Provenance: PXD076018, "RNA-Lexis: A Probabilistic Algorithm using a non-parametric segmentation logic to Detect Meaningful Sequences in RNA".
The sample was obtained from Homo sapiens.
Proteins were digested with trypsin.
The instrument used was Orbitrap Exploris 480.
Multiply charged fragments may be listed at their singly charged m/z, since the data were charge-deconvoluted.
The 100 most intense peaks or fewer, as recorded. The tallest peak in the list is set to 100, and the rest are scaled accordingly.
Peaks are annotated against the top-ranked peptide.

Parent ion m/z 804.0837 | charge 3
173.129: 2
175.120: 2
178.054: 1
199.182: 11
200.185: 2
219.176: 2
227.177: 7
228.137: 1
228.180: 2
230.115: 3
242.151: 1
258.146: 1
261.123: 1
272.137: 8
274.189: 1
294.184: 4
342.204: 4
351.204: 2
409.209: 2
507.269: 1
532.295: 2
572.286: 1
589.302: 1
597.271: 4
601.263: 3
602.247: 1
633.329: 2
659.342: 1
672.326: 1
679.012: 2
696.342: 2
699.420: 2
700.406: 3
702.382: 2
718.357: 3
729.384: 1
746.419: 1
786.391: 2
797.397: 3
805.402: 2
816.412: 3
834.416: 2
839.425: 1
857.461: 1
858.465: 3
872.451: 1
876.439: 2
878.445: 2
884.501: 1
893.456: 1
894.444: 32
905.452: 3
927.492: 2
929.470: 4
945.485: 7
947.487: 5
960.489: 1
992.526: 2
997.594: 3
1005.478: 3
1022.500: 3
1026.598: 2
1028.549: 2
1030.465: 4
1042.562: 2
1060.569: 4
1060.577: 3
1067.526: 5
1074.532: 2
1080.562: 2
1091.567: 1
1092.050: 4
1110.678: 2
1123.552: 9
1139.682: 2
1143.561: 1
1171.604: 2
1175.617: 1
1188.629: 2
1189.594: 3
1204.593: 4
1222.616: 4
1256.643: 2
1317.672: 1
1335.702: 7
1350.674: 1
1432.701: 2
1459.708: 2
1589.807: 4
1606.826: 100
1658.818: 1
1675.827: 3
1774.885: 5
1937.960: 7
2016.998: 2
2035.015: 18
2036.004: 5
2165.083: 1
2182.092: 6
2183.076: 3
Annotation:
mz,ion
294.184,y2 +FK
409.209,y3 +N[Deamidated]
597.271,y5 +GM
696.342,y6 +V
797.397,y7 +T
894.444,y8 +P
1022.500,y9 +Q
1123.552,y10 +T
1222.616,y11 +V
1350.674,y12 +Q
227.177,b2 +LL
342.204,b3 +D
633.329,b6 +FGS
746.419,b7 +L
947.487,b9 +SN
1060.569,b10 +L
1188.629,b11 +Q
876.439,y8-H2O
1005.478,y9-NH3
929.470,b9-H2O
1042.562,b10-H2O
1171.604,b11-NH3
199.182,a2
258.146,int. GSL
200.185,a2 isotope
228.180,b2 isotope
Peptide call: LLDFGSLSNLQVTQPTVGMN[Deamidated]FK
Estimated confidence: 99%
Other possibilities: none found
Modifications: deamidation on N20
Chemical formula: C108H172N26O34S
Calculated monoisotopic mass: 2409.2250 Da
Error: +1.8 ppm
Bond coverage: 15 of 21
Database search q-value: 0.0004
Measured neutral mass: 2409.229 Da
Order taken from the database: F4-S6, S8-N9, G18-M19, F21-K22